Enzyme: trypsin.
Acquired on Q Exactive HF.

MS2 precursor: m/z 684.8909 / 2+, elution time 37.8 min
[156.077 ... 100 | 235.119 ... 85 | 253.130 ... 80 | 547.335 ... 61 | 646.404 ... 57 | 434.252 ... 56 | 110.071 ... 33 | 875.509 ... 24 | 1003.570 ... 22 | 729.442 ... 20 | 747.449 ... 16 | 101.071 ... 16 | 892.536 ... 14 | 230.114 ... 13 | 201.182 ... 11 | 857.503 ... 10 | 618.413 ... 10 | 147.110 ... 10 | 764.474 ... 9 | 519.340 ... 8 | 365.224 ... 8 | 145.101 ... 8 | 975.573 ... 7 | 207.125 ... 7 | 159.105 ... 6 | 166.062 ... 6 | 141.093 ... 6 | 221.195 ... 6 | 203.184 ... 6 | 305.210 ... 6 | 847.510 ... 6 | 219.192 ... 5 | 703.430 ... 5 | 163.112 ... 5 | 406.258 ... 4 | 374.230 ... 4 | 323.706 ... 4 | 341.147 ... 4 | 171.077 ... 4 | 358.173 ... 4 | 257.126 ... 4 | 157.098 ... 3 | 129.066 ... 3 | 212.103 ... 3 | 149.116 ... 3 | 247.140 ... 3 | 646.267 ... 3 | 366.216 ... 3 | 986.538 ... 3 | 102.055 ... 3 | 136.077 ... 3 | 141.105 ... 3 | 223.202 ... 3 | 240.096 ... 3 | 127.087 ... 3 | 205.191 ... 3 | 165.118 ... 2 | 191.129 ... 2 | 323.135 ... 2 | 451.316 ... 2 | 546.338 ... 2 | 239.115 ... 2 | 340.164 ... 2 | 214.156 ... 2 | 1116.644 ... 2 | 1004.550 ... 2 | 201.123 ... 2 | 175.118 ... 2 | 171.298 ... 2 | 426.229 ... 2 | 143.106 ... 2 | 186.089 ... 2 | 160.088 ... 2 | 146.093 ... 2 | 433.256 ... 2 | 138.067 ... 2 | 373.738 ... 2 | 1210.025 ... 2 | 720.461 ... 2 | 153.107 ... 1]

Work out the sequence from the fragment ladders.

The precursor ion (m/z 684.8909, charge 2+) has a neutral mass of 1367.767 Da.

y ladder, read from the C-terminal end, beginning with water plus a proton (19.018):
y1 156.077: +137.059 = H
y2 253.130: +97.053 = P
y3 366.216: +113.086 = L/I
The gap from the last y ion to the whole peptide (MH+) is 1002.56, which corresponds to residues not identified by this step

b series (read from the N-terminus; start 1.007, a proton):
b1 434.252: +433.245 = E with the terminal +304.21
b2 547.335: +113.083 = L/I
b3 646.404: +99.069 = V
b4 747.449: +101.045 = T
b5 875.509: +128.060 = Q
b6 1003.570: +128.061 = Q
b7 1116.644: +113.074 = L/I
Mass difference, last b ion to MH+ minus H2O: 234.12 = possibly A + Y, or F + S, or H + P

matched_peptide = (itraq8)-ELVTQQLPH; calculated_mass = 1367.772 Da. The masses do not tell L from I, so that choice is not read from the ladders.

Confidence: 99%
Peak annotations:
101.07: Q immonium
102.06: E immonium
110.07: H immonium
156.08: y(1)
201.12: int. VT
212.10: int. TQ-H2O
230.11: int. TQ
235.12: y(2)-H2O
253.13: y(2)
305.21: tag ion
358.17: int. TQQ
366.22: y(3)
406.26: a(1)
434.25: b(1)
519.34: a(2)
547.34: b(2)
618.41: a(3)
646.40: b(3)
729.44: b(4)-H2O
747.45: b(4)
847.51: a(5)
857.50: b(5)-H2O
875.51: b(5)
975.57: a(6)
986.54: b(6)-NH3
1003.57: b(6)
1116.64: b(7)